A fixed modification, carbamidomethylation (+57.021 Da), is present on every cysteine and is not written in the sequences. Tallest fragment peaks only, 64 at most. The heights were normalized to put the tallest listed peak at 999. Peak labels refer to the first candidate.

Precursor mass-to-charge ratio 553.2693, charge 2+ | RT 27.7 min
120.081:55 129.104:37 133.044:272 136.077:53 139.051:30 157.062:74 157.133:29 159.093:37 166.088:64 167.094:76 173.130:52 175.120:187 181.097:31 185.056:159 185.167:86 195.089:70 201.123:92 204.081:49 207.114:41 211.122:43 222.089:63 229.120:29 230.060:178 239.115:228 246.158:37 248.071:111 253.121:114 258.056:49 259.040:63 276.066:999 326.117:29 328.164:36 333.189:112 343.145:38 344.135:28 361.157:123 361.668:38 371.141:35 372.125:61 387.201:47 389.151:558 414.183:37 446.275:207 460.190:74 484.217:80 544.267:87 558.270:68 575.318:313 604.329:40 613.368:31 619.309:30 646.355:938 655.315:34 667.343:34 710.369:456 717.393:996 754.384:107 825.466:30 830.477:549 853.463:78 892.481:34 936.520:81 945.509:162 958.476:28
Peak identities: a1 = 133.044, int LS-CO = 173.130, y1 = 175.120, int LS = 201.123, int DL = 229.120, y2 = 246.158, a2 = 248.071, b2-H2O = 258.056, b2 = 276.066, y3 = 333.189, a3 = 361.157, b3-H2O = 371.141, b3 = 389.151, y4 = 446.275, b4 = 460.190, parent-H2O++ = 544.267, y5 = 575.318, y6 = 646.355, y7 = 717.393, y8 = 830.477, y9 = 945.509
Match: CDLAAELSAR
P(correct): 0.99
Mods: only the fixed ones; Molecular formula: C44H76N14O17S; Precursor error: +0.6 ppm; Backbone bonds with an ion: 9 of 9; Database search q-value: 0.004; Source protein: Bacterioferritin (SAMN05444581_10674, A0A1I3YNT0); Position in protein: 89-98; Observed mass: 1104.524 Da; Specificity: one end was not made by the enzyme; Order taken from the database: none

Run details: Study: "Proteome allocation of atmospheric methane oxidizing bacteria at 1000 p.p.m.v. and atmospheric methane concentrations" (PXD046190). The study's record names Methylocystis rosea SV97 and Methylocapsa palsarum. Sample conditions: strain: MG08; material: cells from filter culture. Proteolysis was carried out with trypsin. Acquired on Orbitrap Exploris 480 with HCD.